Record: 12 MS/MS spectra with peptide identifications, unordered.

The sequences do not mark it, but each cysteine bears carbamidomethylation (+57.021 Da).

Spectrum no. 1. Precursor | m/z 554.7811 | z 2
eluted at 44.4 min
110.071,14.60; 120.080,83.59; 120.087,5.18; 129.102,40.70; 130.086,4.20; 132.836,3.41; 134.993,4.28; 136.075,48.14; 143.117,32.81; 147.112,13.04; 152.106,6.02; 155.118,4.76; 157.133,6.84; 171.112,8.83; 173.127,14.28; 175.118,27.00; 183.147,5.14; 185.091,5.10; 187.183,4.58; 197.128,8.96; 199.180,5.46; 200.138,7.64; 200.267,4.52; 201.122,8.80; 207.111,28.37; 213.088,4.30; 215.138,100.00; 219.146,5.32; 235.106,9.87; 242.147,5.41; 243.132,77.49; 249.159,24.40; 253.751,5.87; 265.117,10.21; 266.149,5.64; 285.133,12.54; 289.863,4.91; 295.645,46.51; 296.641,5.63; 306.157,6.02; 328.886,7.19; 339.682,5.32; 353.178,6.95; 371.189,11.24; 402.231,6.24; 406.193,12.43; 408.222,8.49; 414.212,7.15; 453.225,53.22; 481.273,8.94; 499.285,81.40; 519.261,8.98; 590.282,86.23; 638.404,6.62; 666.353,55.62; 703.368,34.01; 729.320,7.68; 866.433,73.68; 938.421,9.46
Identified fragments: [(215.138, "a2"), (590.282, "y4"), (120.080, "immonium F"), (243.132, "b2"), (866.433, "y6"), (453.225, "y3"), (136.075, "immonium Y"), (295.645, "y4++"), (703.368, "y5"), (175.118, "y1"), (110.071, "immonium H"), (285.133, "internal-HF"), (406.193, "b3"), (414.212, "internal-YLH"), (306.157, "y2")]
Candidates:
1) LEYLHFMR (near certain)

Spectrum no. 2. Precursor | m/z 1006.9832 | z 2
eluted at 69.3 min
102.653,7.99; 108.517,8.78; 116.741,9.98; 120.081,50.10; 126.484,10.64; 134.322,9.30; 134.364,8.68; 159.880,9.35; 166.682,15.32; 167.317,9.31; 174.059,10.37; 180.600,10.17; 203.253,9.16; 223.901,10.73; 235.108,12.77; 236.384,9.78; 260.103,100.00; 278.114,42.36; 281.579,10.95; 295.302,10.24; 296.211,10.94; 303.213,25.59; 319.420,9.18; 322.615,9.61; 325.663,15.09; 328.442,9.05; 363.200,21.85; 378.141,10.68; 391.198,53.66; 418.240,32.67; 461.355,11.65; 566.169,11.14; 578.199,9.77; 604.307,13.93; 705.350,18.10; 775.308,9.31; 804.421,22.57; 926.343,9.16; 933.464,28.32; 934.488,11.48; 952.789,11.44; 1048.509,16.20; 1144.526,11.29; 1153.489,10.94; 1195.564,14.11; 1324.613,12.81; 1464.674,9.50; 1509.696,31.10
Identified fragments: [(260.103, "b2-H2O"), (391.198, "b3"), (120.081, "immonium F"), (278.114, "b2"), (418.240, "y3"), (1509.696, "y13"), (933.464, "y8"), (303.213, "y2"), (804.421, "y7"), (363.200, "a3"), (705.350, "y6"), (1048.509, "y9"), (1195.564, "y10"), (604.307, "y5"), (1324.613, "y11")]
Candidates:
1) [Carbamyl]-SFILGQEFDEVTADDRK (near certain)

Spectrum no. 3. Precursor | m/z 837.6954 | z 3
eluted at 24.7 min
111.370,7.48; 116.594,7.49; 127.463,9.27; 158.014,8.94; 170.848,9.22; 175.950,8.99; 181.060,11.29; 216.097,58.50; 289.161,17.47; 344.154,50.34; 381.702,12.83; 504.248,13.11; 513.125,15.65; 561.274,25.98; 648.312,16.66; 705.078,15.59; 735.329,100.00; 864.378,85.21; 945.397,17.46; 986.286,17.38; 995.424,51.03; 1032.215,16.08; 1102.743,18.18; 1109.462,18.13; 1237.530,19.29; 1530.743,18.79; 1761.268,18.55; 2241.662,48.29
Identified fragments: [(735.329, "y8"), (864.378, "y9"), (216.097, "b2"), (995.424, "y10"), (344.154, "b3"), (561.274, "y6"), (1237.530, "y12"), (1109.462, "y11"), (289.161, "y3"), (945.397, "y18-NH3++"), (648.312, "y7"), (504.248, "y5")]
Candidates:
1) SQQPYNNQGQQQNMESSGSQGGR at M+1 (very likely)

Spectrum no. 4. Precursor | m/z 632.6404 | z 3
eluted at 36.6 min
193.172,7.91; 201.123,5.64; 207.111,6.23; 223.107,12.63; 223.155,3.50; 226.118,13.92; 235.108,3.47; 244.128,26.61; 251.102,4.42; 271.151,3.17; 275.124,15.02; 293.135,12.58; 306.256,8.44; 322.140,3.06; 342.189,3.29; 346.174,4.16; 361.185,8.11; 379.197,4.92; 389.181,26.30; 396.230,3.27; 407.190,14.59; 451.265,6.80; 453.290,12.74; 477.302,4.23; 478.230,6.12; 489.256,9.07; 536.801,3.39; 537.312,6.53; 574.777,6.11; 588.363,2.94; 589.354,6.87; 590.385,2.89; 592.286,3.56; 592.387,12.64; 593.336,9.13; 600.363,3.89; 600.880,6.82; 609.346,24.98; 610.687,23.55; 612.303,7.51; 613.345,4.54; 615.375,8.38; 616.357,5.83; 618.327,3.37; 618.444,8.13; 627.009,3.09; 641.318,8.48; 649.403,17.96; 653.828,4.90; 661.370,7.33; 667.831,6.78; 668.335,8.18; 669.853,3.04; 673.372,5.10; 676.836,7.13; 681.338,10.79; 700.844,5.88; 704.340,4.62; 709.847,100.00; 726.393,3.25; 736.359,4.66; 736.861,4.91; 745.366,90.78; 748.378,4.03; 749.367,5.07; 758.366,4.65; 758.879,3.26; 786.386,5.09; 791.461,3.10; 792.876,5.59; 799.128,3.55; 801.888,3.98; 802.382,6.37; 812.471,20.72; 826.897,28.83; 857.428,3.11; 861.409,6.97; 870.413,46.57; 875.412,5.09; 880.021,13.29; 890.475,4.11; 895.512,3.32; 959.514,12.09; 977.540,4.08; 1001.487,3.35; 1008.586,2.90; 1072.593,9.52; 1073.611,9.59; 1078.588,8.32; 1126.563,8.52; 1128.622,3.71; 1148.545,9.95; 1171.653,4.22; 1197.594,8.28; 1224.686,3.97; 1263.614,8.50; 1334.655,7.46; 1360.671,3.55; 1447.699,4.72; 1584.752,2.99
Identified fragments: [(709.847, "y14++"), (745.366, "y15++"), (870.413, "y17++"), (826.897, "y16++"), (244.128, "b2"), (389.181, "b3-H2O"), (275.124, "y2-H2O"), (407.190, "b3"), (226.118, "b2-H2O"), (223.107, "internal-SY-CO"), (293.135, "y2"), (681.338, "y13++"), (1148.545, "y11"), (489.256, "y4"), (1263.614, "b12"), (861.409, "y17-H2O++"), (207.111, "internal-YA-CO"), (478.230, "b4"), (574.777, "y11++"), (700.844, "y14-H2O++"), (379.197, "a3"), (736.861, "y15-H2O++ M+1"), (736.359, "y15-H2O++"), (704.340, "y7"), (251.102, "internal-SY"), (748.378, "b7"), (235.108, "internal-YA"), (342.189, "internal-AGGR"), (271.151, "internal-GGR"), (322.140, "internal-SYA")]
Candidates:
1) [Carbamyl]-LSYAGGRPPSYAGSPVHH (near certain)

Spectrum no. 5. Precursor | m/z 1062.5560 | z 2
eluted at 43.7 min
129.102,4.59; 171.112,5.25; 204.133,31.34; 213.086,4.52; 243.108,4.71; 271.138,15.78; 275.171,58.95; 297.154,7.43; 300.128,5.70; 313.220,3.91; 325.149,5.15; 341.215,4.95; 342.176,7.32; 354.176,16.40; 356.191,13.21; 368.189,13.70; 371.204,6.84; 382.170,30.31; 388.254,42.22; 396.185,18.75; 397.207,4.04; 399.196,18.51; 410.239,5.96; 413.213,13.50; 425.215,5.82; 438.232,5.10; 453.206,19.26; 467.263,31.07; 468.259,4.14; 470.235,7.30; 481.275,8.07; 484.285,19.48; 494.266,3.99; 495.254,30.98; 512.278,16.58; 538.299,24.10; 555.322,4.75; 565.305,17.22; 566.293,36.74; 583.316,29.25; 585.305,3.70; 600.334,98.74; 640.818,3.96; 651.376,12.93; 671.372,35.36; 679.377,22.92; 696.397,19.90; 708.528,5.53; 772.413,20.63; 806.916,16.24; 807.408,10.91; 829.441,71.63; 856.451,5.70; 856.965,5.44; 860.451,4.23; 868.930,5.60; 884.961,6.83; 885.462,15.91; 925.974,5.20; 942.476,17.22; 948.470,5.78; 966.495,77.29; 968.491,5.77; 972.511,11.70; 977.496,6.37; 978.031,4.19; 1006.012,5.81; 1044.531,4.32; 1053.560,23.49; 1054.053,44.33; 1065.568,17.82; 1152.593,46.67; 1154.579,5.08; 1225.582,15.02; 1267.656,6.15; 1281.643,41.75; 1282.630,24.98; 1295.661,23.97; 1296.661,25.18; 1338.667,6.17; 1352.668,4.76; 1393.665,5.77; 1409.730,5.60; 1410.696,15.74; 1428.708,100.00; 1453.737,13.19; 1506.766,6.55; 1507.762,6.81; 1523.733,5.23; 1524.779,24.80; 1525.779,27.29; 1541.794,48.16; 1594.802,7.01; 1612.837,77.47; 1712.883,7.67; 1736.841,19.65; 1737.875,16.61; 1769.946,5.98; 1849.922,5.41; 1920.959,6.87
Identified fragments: [(1428.708, "y14"), (600.334, "y6"), (1612.837, "y16"), (966.495, "y10"), (829.441, "y9"), (275.171, "y3"), (1541.794, "y15"), (1152.593, "y12"), (1054.053, "prec-NH3++"), (388.254, "y4"), (1281.643, "y13"), (566.293, "b7-NH3"), (671.372, "y7"), (204.133, "y2"), (495.254, "b6-NH3"), (583.316, "b7"), (1525.779, "b16 M+1"), (1296.661, "b13 M+1"), (1524.779, "b16"), (1295.661, "b13"), (1053.560, "prec-H2O++"), (679.377, "b8-NH3"), (772.413, "y8"), (696.397, "b8"), (1736.841, "b18"), (484.285, "a6"), (453.206, "internal-ESVH"), (396.185, "b5-NH3"), (1065.568, "y11"), (565.305, "b7-H2O"), (512.278, "b6"), (806.916, "y16++"), (271.138, "internal-NGV"), (1410.696, "y14-H2O"), (413.213, "b5"), (356.191, "b4"), (1453.737, "b15"), (972.511, "b10"), (342.176, "internal-ANGV"), (1594.802, "y16-H2O"), (1920.959, "b20"), (884.961, "y18++"), (1507.762, "b16-NH3"), (1506.766, "b16-H2O"), (977.496, "y20++"), (1006.012, "y21++"), (968.491, "y20-H2O++"), (300.128, "internal-GANG"), (856.451, "y17++"), (868.930, "b18++"), (1849.922, "b19"), (171.112, "b2"), (341.215, "internal-GVAI"), (555.322, "a7"), (243.108, "internal-GAN"), (129.102, "y1-H2O"), (213.086, "internal-PD"), (397.207, "internal-APDI"), (494.266, "b6-H2O")]
Candidates:
1) IGANGVAIFESVHGTAPDIAGK (near certain)

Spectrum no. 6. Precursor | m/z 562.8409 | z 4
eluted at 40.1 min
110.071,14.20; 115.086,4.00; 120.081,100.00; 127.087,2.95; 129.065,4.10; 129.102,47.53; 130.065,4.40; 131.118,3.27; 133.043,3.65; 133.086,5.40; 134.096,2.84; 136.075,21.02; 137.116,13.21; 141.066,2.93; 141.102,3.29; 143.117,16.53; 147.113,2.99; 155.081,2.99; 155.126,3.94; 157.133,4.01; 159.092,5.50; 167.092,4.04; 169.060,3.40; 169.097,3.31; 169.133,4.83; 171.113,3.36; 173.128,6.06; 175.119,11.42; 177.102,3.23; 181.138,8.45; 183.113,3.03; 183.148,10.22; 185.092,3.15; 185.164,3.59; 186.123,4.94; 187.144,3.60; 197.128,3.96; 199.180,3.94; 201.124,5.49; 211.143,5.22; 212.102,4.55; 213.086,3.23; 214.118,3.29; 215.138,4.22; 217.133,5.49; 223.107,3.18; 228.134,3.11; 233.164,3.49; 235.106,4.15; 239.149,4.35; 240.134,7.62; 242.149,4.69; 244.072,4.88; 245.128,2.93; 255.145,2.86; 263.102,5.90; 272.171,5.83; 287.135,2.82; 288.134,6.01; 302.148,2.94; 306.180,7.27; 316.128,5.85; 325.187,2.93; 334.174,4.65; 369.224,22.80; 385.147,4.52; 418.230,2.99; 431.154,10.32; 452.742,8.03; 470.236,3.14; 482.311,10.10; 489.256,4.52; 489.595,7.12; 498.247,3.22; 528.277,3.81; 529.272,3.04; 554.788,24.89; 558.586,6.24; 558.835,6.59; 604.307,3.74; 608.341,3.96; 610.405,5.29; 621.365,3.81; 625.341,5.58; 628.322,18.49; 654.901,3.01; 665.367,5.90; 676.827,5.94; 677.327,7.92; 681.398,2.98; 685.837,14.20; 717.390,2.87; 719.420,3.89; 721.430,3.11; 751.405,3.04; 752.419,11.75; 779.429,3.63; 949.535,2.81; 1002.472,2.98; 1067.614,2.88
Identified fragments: [(120.081, "b2-H2O++"), (369.224, "y3"), (175.119, "y1"), (482.311, "y4"), (240.134, "b2-NH3"), (558.835, "prec-NH3++++ M+1"), (558.586, "prec-NH3++++"), (272.171, "y2"), (610.405, "y5"), (239.149, "b2-H2O"), (719.420, "y12++"), (654.901, "y11++"), (681.398, "b6-NH3"), (1067.614, "y9"), (255.145, "y2-NH3")]
Candidates:
1) QKLQTVLEKINETLKLPPR (very likely)

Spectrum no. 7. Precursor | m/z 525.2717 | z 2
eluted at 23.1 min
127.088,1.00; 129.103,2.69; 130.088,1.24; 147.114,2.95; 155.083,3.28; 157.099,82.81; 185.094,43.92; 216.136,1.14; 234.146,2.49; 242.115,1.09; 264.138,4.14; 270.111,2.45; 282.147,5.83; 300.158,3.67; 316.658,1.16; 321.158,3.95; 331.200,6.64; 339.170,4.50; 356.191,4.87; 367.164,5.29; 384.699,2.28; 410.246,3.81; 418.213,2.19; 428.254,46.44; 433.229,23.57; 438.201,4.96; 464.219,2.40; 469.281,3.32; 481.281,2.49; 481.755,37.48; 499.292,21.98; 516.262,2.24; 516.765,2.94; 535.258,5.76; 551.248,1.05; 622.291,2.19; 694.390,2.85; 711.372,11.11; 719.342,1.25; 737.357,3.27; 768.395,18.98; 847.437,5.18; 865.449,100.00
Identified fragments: [(865.449, "y9"), (157.099, "a2"), (428.254, "y4"), (185.094, "b2"), (481.755, "y10++"), (433.229, "y9++"), (499.292, "y5"), (768.395, "y8"), (711.372, "y7"), (331.200, "y3"), (282.147, "b3"), (535.258, "internal-PPGPDA"), (367.164, "internal-PGPD"), (847.437, "y9-H2O"), (438.201, "internal-PGPDA"), (356.191, "y7++"), (339.170, "b4"), (264.138, "b3-H2O"), (321.158, "b4-H2O"), (410.246, "y4-H2O"), (155.083, "internal-PG"), (147.114, "y1"), (129.103, "y1-H2O"), (234.146, "y2"), (481.281, "y5-H2O"), (270.111, "internal-GPD"), (464.219, "internal-PPGPD"), (384.699, "y8++"), (516.262, "prec-H2O++"), (418.213, "b5-H2O"), (622.291, "b7"), (719.342, "b8"), (130.088, "y1-NH3"), (216.136, "y2-H2O"), (551.248, "b6"), (127.088, "internal-PG-CO")]
Candidates:
1) SPPGPDAPPSK (near certain)

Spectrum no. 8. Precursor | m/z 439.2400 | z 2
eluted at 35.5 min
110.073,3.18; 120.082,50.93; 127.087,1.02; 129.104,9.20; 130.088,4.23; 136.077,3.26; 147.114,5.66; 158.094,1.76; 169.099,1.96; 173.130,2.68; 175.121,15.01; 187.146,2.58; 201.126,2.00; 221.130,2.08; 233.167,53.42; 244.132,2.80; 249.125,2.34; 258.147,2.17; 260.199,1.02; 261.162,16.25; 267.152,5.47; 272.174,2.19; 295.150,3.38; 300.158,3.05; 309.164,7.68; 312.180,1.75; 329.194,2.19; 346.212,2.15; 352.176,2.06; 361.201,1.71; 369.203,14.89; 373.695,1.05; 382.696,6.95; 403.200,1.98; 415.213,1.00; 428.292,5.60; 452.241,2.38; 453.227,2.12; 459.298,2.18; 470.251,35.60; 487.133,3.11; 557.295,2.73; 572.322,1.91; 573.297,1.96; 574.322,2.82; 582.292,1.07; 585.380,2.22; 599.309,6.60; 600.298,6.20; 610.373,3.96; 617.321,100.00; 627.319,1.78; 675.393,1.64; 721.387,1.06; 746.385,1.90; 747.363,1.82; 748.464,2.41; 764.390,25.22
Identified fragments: [(617.321, "y5"), (233.167, "a2"), (120.082, "immonium F"), (470.251, "y4"), (764.390, "y6"), (261.162, "b2"), (175.121, "y1"), (369.203, "y3"), (309.164, "y5++"), (382.696, "y6++"), (599.309, "y5-H2O"), (600.298, "y5-NH3"), (110.073, "immonium H"), (300.158, "y5-H2O++"), (452.241, "y4-H2O"), (249.125, "internal-FT"), (453.227, "y4-NH3"), (221.130, "internal-FT-CO"), (352.176, "y3-NH3"), (746.385, "y6-H2O"), (747.363, "y6-NH3"), (158.094, "y1-NH3"), (312.180, "y2"), (373.695, "y6-H2O++")]
Candidates:
1) LFFTGHR (near certain)

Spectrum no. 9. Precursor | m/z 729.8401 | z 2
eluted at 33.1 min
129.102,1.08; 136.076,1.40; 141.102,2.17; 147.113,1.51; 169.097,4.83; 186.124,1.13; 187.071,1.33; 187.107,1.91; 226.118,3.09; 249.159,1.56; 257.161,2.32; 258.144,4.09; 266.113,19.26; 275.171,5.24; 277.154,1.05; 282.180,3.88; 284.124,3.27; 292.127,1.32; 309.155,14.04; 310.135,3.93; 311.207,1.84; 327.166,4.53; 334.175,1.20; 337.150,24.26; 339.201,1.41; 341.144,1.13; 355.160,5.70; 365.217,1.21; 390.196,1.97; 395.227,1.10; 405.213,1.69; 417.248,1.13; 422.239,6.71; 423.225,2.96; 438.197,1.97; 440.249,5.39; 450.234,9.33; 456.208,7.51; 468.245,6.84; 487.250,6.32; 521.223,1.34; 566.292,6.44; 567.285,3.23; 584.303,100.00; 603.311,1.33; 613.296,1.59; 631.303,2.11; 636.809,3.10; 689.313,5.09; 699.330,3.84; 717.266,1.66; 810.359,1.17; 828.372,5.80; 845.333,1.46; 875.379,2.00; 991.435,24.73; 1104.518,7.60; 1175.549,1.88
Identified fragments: [(584.303, "y5"), (991.435, "y8"), (337.150, "b4-H2O"), (266.113, "b3-H2O"), (450.234, "b5-H2O"), (1104.518, "y9"), (468.245, "b5"), (566.292, "y5-H2O"), (487.250, "y4"), (828.372, "y7"), (355.160, "b4"), (440.249, "a5"), (275.171, "y2"), (689.313, "internal-PALYED"), (169.097, "internal-PA"), (327.166, "a4"), (258.144, "y2-NH3"), (282.180, "internal-PAL"), (699.330, "y6"), (284.124, "b3"), (636.809, "y11++"), (226.118, "internal-GPA"), (257.161, "y2-H2O"), (141.102, "internal-PA-CO"), (631.303, "b6"), (875.379, "b8"), (438.197, "internal-PPDQ"), (390.196, "y3"), (1175.549, "y10"), (613.296, "b6-H2O"), (249.159, "internal-LY-CO"), (147.113, "y1"), (339.201, "internal-GPAL"), (136.076, "immonium Y"), (521.223, "internal-LYED"), (603.311, "a6"), (187.071, "b2"), (810.359, "y7-H2O"), (341.144, "internal-PDQ"), (129.102, "y1-H2O"), (277.154, "internal-LY")]
Candidates:
1) EGPALYEDPPDQK (near certain)

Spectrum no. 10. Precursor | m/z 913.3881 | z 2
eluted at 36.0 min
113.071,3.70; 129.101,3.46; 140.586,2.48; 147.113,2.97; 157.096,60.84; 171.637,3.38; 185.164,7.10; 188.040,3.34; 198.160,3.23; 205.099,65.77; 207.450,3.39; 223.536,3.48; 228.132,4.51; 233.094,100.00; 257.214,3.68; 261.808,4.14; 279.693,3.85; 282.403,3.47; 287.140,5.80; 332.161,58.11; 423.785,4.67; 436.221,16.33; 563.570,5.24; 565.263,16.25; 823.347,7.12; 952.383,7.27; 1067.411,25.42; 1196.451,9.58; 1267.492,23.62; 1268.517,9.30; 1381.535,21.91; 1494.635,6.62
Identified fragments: [(233.094, "b2"), (205.099, "a2"), (332.161, "b3"), (1067.411, "y9"), (1267.492, "y11"), (1381.535, "y12"), (436.221, "y4"), (565.263, "y5"), (1196.451, "y10"), (952.383, "y8"), (823.347, "y7"), (1494.635, "y13"), (228.132, "internal-IN"), (129.101, "y1-H2O"), (147.113, "y1")]
Candidates:
1) TMVINAEDEEEEGTMK (near certain)

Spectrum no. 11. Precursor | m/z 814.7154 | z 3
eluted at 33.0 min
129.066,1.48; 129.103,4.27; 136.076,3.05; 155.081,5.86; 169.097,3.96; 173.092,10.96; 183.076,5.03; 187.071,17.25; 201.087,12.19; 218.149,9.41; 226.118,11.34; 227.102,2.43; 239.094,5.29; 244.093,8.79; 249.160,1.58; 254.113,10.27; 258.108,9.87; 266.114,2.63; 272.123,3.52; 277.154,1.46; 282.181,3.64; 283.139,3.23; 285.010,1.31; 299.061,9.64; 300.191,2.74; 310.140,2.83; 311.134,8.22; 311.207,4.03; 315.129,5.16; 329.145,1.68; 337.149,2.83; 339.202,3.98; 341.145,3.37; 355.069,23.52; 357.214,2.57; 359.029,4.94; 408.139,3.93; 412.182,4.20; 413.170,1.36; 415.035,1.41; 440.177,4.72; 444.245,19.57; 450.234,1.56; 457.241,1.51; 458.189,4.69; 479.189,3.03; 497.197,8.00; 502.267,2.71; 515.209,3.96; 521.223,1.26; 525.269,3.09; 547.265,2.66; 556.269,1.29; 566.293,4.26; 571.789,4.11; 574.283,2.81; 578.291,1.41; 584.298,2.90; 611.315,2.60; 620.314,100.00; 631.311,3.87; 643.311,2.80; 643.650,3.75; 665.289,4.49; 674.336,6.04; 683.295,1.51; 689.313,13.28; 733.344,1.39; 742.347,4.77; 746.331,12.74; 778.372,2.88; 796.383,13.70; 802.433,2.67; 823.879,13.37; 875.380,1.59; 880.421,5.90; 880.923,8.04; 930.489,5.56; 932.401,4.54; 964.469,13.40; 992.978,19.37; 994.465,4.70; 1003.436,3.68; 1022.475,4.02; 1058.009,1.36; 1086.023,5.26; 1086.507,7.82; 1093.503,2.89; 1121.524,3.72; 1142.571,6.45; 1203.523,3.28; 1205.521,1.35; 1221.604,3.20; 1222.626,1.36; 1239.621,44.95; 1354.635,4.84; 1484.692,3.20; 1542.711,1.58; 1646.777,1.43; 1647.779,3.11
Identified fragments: [(620.314, "y12++"), (1239.621, "y12"), (992.978, "y19++"), (187.071, "internal-GE"), (796.383, "b9"), (964.469, "y18++"), (823.879, "y15++"), (689.313, "internal-PALYED"), (201.087, "b2"), (226.118, "internal-GPA"), (173.092, "a2"), (254.113, "b3-H2O"), (258.108, "internal-AGE"), (244.093, "internal-GEG"), (311.134, "b4-H2O"), (880.923, "y16++ M+1"), (497.197, "b6-H2O"), (1142.571, "y11"), (880.421, "y16++"), (155.081, "internal-GP"), (930.489, "y9"), (315.129, "internal-AGEG"), (183.076, "b2-H2O"), (1354.635, "y13"), (742.347, "y14++"), (440.177, "b5-H2O"), (458.189, "b5"), (665.289, "b8-H2O"), (571.789, "y11++"), (339.202, "internal-GPAL"), (169.097, "internal-PA"), (515.209, "b6"), (408.139, "internal-YED"), (1121.524, "y22++"), (282.181, "internal-PAL"), (272.123, "b3"), (341.145, "internal-GEGP"), (1203.523, "b12"), (1221.604, "y12-H2O"), (136.076, "immonium Y"), (778.372, "b9-H2O"), (310.140, "internal-DPP"), (574.283, "internal-PALYE"), (611.315, "y12-H2O++"), (329.145, "b4"), (249.160, "internal-LY-CO"), (457.241, "y9-NH3++"), (683.295, "b8"), (129.066, "internal-AG"), (277.154, "internal-LY"), (733.344, "y14-H2O++"), (521.223, "internal-LYED")]
Candidates:
1) EAAGEGPALYEDPPDQ[Deamidated]KTSPSGKP (near certain)

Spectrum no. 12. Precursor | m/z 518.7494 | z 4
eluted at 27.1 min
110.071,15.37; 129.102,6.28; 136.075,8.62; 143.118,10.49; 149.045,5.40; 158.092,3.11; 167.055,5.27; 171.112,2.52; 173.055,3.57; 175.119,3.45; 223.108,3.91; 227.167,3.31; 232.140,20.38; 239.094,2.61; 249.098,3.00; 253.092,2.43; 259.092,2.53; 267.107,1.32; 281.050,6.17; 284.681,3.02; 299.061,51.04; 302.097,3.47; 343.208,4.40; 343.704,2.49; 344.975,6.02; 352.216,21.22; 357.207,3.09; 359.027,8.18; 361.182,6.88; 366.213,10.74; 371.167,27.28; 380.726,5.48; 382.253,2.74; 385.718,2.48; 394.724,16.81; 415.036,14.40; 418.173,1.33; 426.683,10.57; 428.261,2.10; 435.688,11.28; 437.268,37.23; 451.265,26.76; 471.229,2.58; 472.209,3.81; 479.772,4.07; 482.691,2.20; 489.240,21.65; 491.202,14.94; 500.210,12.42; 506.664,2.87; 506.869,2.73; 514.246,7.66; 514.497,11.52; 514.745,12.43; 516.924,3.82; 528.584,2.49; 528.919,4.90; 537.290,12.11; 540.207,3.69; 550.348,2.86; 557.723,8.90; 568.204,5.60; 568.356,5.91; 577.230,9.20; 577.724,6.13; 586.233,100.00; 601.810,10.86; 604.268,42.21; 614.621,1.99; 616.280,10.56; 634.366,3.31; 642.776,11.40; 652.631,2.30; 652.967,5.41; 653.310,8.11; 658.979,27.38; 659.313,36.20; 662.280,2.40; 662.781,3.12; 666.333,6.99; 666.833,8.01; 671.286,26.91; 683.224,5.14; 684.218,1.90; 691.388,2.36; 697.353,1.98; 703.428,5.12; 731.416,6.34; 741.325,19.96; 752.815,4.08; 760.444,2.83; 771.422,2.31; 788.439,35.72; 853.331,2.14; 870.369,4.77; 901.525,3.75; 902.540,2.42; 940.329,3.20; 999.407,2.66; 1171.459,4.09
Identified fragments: [(586.233, "y10++"), (604.268, "y5"), (788.439, "b7"), (371.167, "y6++"), (671.286, "y12++"), (451.265, "b8++"), (489.240, "y4"), (232.140, "y2"), (741.325, "y6"), (394.724, "b7++"), (110.071, "immonium H"), (491.202, "y8-H2O++"), (514.745, "prec-NH3++++ M+1"), (500.210, "y8++"), (537.290, "b10++"), (514.497, "prec-NH3++++"), (642.776, "y11++"), (435.688, "y7++"), (601.810, "b11++"), (366.213, "b6++"), (426.683, "y7-H2O++"), (143.118, "internal-GI-CO"), (577.230, "y10-H2O++"), (557.723, "y9++"), (136.075, "immonium Y"), (666.833, "b12++ M+1"), (514.246, "prec-H2O++++"), (666.333, "b12++"), (361.182, "y3"), (731.416, "b6"), (577.724, "y10-NH3++"), (870.369, "y7"), (1171.459, "y10"), (752.815, "y13++"), (479.772, "b9++"), (472.209, "y4-NH3"), (901.525, "b8"), (173.055, "internal-GD"), (302.097, "internal-GDE"), (175.119, "y1"), (662.781, "y12-NH3++"), (158.092, "y1-NH3"), (357.207, "b6-H2O++"), (284.681, "b5++"), (249.098, "internal-EH-H2O"), (999.407, "y8"), (471.229, "y4-H2O"), (259.092, "internal-EE"), (171.112, "internal-GI"), (528.584, "b14+++"), (385.718, "b7-H2O++"), (253.092, "internal-HD"), (662.280, "y12-H2O++"), (853.331, "y7-NH3"), (267.107, "internal-EH")]
Candidates:
1) [Carbamyl]-PLKVSYGIGDEEHDQEGR (near certain)

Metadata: Sample species: Homo sapiens. Fragmentation by HCD.